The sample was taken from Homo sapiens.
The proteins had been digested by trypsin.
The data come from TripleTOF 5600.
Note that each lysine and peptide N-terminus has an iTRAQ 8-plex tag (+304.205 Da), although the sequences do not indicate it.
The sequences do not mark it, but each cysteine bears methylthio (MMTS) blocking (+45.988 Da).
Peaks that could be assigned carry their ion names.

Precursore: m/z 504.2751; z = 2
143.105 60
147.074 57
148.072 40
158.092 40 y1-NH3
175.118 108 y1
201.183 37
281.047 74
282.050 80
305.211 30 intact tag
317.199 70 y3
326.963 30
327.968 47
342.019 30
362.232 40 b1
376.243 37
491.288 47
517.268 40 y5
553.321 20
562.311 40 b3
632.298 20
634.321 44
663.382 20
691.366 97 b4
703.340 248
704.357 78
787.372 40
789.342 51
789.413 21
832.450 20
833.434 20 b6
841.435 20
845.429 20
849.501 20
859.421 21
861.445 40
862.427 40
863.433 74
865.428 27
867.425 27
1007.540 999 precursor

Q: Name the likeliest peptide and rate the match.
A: GEAEAAR
Match confidence: 95%
Other candidates: none found

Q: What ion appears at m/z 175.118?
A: What appears at m/z 175.118 is y1, namely the last residue (R), charge 1+.